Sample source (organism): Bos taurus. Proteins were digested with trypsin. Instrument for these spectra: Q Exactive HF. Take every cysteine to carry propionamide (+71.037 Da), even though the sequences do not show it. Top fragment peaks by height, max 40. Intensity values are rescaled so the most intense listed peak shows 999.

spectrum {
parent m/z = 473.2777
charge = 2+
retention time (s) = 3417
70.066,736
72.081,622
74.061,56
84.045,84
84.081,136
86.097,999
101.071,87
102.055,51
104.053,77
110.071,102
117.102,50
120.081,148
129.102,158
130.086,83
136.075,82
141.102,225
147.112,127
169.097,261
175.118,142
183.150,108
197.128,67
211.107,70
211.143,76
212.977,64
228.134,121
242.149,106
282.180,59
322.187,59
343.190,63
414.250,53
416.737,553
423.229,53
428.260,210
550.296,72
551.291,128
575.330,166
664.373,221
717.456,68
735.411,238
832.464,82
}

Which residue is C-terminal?
R (arginine).

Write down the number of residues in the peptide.
Its length is 8 residues.

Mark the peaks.
Imm-L/I 86.097
Imm-P 70.066
y7++ 416.737
PA internal 169.097
y6 735.411
PA-CO internal 141.102
y5 664.373
Imm-F 120.081
y1 175.118
y4 551.291
a2 183.150
LQ internal 242.149
Imm-Q 101.071
Imm-Q-NH3 84.045
y7 832.464
b2 211.143
y2 322.187
b3 282.180
Imm-T 74.061
y3 423.229

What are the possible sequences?
LPALQTFR - 99%

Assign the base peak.
It is Imm-L/I at m/z 86.097: the immonium ion of leucine or isoleucine.

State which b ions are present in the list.
b2 and b3.

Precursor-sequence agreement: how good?
The theoretical m/z is 473.2795, which gives an error of -3.7 ppm.